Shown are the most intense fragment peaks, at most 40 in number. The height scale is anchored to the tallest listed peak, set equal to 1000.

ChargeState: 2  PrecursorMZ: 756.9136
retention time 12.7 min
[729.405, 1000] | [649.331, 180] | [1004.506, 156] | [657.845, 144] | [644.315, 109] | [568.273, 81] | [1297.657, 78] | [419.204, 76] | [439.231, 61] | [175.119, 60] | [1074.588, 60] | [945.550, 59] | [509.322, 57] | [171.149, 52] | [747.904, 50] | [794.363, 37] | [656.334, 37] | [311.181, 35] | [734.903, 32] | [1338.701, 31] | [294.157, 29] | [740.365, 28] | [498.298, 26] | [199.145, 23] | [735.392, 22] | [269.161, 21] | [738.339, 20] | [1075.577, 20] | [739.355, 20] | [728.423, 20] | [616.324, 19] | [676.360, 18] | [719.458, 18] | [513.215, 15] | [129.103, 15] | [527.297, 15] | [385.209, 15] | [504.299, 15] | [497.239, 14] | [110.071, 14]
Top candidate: VVPGRPIPEEYTR [almost certain, 99%]
PTMs: none
Formula: C68H109N19O20
Matched intensity: 43%
Backbone bonds with an ion: 6 of 12
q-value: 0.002
From protein: Formate--tetrahydrofolate ligase (fhs, A0A1M6DXT7)
Observed mass: 1511.813 Da
Ions assigned:
171.149 → a2
175.119 → y1
199.145 → b2
311.181 → internal PGR
439.231 → y3
509.322 → b5
568.273 → y4
649.331 → y11-NH3++
657.845 → y11++
719.458 → b7
747.904 → precursor-H2O++
794.363 → y6
945.550 → b9
1004.506 → y8
1074.588 → b10
1297.657 → y11-NH3
1338.701 → b12

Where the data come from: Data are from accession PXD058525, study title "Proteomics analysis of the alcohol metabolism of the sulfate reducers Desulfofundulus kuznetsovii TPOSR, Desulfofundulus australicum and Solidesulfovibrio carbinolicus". Sample details: organism: Desulfofundulus kuznetsovii; strain: TPOSR; material: cells; genotype: wild type; treatment: electron donor: lactate (control); dose: 20 mM; time: mid-exponential phase; setting: 55 °C. The proteins underwent trypsin digestion. Acquired on Orbitrap Exploris 480 with HCD.